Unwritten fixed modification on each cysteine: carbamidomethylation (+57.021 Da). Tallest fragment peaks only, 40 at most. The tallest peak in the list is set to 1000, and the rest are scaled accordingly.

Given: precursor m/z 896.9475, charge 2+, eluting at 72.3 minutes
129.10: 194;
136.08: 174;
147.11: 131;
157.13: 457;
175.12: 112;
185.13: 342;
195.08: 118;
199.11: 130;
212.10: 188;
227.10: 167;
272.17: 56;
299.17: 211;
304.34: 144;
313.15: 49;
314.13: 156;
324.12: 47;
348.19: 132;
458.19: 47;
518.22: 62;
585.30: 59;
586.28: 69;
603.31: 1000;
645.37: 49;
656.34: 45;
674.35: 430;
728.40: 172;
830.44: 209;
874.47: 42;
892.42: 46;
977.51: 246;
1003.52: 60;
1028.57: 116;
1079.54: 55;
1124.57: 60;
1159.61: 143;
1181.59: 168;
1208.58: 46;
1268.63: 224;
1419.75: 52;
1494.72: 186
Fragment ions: y1 +K 147.11, y3 +SN 348.19, y6 +PGT 603.31, y7 +A 674.35, y9 +GV 830.44, y10 +F 977.51, y11 +F 1124.57, y12 +G 1181.59, y13 +S 1268.63, y15 +PE 1494.72, b2 +AI 185.13, b3 +N 299.17, y1-H2O 129.10, y6-H2O 585.30, y6-NH3 586.28, y7-H2O 656.34, a2 157.13, internal-PE-CO 199.11, internal-NP 212.10, internal-PE 227.10, internal-PES 314.13, internal-PESGF 518.22
Proposed peptides: {"AINPESGFFGVAPGTSNK": 0.99}
Modified residues: none | Formula: C80H121N21O26 | Monoisotopic mass: 1791.8792 Da | Matched intensity: 76% | Backbone bonds with an ion: 11 of 17

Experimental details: Cleavage enzyme: trypsin. Analysis was carried out on Q Exactive.